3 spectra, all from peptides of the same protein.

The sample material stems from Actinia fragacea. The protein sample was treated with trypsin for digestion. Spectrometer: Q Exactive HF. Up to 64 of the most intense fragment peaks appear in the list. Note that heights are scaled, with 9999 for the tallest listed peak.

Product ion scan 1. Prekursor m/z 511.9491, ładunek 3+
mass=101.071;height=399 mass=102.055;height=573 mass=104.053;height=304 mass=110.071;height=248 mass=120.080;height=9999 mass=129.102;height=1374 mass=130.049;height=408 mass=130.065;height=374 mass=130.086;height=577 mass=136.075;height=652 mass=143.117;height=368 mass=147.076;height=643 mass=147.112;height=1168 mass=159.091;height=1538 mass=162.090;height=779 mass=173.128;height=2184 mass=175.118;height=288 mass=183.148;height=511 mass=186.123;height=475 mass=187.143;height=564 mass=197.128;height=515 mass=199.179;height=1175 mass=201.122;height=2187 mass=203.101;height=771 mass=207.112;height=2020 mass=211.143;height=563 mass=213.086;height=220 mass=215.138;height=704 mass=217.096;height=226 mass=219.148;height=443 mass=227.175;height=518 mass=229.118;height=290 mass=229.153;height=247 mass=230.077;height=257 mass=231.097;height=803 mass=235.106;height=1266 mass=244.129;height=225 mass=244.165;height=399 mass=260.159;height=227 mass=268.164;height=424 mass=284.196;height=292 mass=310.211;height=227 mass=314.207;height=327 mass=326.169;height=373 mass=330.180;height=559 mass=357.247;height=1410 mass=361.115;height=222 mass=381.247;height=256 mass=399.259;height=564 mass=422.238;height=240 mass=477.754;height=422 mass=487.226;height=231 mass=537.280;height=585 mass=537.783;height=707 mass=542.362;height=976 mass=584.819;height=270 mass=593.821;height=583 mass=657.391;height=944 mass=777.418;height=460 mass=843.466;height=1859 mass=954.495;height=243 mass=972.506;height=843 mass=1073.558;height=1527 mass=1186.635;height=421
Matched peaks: 102.06 [imm. E] | 120.08 [imm. F] | 129.10 [y1-H2O] | 130.09 [y1-NH3] | 147.11 [y1] | 159.09 [imm. W] | 173.13 [internal SI-CO] | 183.15 [internal PI-CO] | 186.12 [internal GK] | 187.14 [internal LT-CO] | 197.13 [internal LT-H2O] | 199.18 [internal IL-CO] | 201.12 [internal SI] | 203.10 [internal TE-CO] | 207.11 [a2] | 211.14 [internal PI] | 213.09 [internal TE-H2O] | 215.14 [internal LT] | 217.10 [b2-H2O] | 227.18 [internal IL] | 231.10 [internal TE] | 235.11 [b2] | 314.21 [internal SIL] | 330.18 [b3-H2O] | 357.25 [y3] | 422.24 [y7++] | 477.75 [y8-H2O++] | 487.23 [internal WDGK] | 537.28 [y9++] | 537.78 [y9++ 13C] | 542.36 [y5] | 584.82 [y10-H2O++] | 593.82 [y10++] | 657.39 [y6] | 843.47 [y7] | 954.50 [y8-H2O] | 972.51 [y8] | 1073.56 [y9] | 1186.64 [y10]
First choice: FSILTEWDGKPIK, almost certain

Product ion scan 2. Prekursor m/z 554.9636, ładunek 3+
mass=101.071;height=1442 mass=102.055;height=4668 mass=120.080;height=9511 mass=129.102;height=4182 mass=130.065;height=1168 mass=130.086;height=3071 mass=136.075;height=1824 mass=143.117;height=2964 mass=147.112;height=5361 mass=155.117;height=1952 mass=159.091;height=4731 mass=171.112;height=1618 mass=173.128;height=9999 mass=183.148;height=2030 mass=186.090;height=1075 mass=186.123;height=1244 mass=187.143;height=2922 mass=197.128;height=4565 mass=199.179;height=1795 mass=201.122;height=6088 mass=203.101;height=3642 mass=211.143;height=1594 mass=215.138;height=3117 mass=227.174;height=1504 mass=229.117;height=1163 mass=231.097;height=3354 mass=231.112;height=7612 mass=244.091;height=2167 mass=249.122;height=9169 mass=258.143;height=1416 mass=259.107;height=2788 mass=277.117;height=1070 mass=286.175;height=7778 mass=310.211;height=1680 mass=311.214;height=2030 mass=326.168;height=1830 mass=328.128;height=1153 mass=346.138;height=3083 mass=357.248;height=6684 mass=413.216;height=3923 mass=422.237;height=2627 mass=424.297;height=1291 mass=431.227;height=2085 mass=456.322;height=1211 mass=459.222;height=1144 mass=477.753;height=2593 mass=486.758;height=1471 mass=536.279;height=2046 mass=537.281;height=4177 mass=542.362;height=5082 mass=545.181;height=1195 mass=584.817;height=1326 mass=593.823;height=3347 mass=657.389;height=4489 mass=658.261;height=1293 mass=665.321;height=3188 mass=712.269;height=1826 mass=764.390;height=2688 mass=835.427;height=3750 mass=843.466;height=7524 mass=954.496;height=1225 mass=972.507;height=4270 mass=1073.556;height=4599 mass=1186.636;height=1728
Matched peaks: 102.06 [a1] | 120.08 [imm. F] | 129.10 [y1-H2O] | 130.09 [y1-NH3] | 147.11 [y1] | 159.09 [imm. W] | 173.13 [internal SI-CO] | 183.15 [internal PI-CO] | 186.12 [internal GK] | 187.14 [internal LT-CO] | 197.13 [internal LT-H2O] | 199.18 [internal IL-CO] | 201.12 [internal SI] | 203.10 [internal TE-CO] | 211.14 [internal PI] | 215.14 [internal LT] | 227.17 [internal IL] | 231.10 [internal TE] | 249.12 [a2] | 259.11 [b2-H2O] | 277.12 [b2] | 346.14 [b3-H2O] | 357.25 [y3] | 422.24 [y7++] | 459.22 [b4-H2O] | 477.75 [y8-H2O++] | 486.76 [y8++] | 537.28 [y9++] | 542.36 [y5] | 584.82 [y10-H2O++] | 593.82 [y10++] | 657.39 [y6] | 843.47 [y7] | 954.50 [y8-H2O] | 972.51 [y8] | 1073.56 [y9] | 1186.64 [y10]
First choice: EFSILTEWDGKPIK, almost certain

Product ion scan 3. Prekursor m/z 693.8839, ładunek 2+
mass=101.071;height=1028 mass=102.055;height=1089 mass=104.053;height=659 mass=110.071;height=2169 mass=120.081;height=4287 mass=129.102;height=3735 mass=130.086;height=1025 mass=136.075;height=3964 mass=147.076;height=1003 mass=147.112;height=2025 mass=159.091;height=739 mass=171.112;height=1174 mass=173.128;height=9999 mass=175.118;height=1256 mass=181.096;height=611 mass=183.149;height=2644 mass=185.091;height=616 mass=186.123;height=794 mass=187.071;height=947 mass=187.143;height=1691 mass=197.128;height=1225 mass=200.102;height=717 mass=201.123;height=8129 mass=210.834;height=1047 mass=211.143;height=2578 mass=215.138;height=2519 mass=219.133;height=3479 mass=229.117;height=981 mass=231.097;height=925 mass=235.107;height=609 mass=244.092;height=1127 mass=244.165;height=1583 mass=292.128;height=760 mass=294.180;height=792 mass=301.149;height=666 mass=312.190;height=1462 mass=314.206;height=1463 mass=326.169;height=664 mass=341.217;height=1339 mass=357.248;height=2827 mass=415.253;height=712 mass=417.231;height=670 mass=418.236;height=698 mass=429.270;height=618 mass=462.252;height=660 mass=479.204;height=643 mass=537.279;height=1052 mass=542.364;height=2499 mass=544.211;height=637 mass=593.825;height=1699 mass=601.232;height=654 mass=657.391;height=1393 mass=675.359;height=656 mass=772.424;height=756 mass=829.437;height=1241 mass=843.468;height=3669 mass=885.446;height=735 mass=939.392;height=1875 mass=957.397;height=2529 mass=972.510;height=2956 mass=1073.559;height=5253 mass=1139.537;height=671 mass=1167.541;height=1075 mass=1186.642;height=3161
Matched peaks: 102.06 [imm. E] | 129.10 [y1-H2O] | 130.09 [y1-NH3] | 147.11 [y1] | 159.09 [imm. W] | 173.13 [a2] | 183.15 [internal PI-CO] | 186.12 [internal GK] | 187.14 [internal LT-CO] | 197.13 [internal LT-H2O] | 201.12 [b2] | 211.14 [internal PI] | 215.14 [internal LT] | 231.10 [internal TE] | 301.15 [internal DGK] | 314.21 [b3] | 357.25 [y3] | 415.25 [b4] | 537.28 [y9++] | 542.36 [y5] | 593.83 [y10++] | 657.39 [y6] | 843.47 [y7] | 972.51 [y8] | 1073.56 [y9] | 1186.64 [y10]
First choice: SILTEWDGKPIK, almost certain

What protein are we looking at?
Uncharacterized protein LOC116292208 isoform X1 (LOC116292208, A0A6P8HRL9, Actinia tenebrosa).

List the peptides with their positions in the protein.
EFSILTEWDGKPIK (781-794), FSILTEWDGKPIK (782-794), SILTEWDGKPIK (783-794).

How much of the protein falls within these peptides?
They cover 14 of 972 residues (1%).